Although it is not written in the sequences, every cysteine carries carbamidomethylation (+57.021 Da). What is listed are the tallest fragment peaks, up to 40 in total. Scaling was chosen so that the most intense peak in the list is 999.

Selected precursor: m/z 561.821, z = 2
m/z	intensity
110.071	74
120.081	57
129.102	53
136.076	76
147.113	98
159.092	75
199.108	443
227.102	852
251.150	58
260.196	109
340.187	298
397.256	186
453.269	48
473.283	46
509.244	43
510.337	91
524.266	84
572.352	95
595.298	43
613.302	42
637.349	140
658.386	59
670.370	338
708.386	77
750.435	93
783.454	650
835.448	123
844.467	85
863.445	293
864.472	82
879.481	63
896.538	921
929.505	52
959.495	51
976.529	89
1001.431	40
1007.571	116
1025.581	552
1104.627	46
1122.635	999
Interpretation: PEILCIHLK
How sure: very high
Monoisotopic mass: 1121.6267 Da | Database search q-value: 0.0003 | Measured neutral mass: 1121.627 Da | Cleavage: one end was not made by the enzyme | Order not shown by the fragments: none
Ion assignments: 147.11 y1, 260.20 y2, 397.26 y3, 510.34 y4, 670.37 y5, 783.45 y6, 896.54 y7, 1025.58 y8, 227.10 b2, 340.19 b3, 453.27 b4, 613.30 b5, 863.45 b7, 976.53 b8, 129.10 y1-H2O, 1007.57 y8-H2O, 199.11 a2, 835.45 a7, 1122.64 precursor, 251.15 int IH, 524.27 int LCIH, 110.07 imm. H

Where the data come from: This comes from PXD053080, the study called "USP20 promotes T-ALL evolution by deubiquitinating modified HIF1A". Species of origin: Homo sapiens. Sample conditions: material: cell lysate immunoprecipitate; genotype: USP20-Flag overexpression; treatment: anti-Flag (USP20-Flag) pull-down. The protein sample was treated with trypsin for digestion. Acquisition instrument: Orbitrap Exploris 480. Fragment peaks have been charge-reduced to 1+ wherever their charge could be determined.